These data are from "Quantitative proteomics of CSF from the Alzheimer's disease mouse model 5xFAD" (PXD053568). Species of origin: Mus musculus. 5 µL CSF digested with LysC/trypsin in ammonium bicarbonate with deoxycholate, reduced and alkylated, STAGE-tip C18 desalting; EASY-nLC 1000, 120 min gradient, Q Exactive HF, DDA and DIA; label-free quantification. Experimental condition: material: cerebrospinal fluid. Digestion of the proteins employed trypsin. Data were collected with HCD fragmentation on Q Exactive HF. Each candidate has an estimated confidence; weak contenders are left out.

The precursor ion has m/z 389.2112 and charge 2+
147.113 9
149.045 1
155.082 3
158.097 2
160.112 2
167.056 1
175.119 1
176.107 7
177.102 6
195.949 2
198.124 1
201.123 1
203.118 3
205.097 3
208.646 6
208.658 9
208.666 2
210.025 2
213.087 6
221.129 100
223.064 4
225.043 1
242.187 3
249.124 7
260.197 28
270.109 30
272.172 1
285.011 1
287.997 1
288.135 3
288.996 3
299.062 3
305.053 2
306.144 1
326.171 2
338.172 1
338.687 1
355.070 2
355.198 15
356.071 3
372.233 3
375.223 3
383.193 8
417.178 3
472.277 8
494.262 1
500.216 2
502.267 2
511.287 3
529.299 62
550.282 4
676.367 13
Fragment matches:
  147.11 y1+ +K
  260.20 y2+ +L
  375.22 y3+ +D
  472.28 y4+ +P
  529.30 y5+ +G
  676.37 y6+ +F
  338.69 y6++
  249.12 b2+ +TF
  306.14 b3+ +G
  242.19 y2-H2O+
  511.29 y5-H2O+
  288.14 b3-H2O+
  500.22 b5-H2O+
  221.13 a2+
  155.08 internal GP
  177.10 internal FG-CO
  205.10 internal FG
  213.09 internal PD
  270.11 internal GPD
  326.17 internal PDL
  383.19 internal GPDL
  417.18 internal FGPD
Peptide candidates:
1. TFGPDLK (0.99)
Error: +1.3 ppm | From protein: Alpha-2-antiplasmin (Serpinf2, Q61247) | Location: 469-475 | Observed mass: 776.408 Da | Order taken from the database: none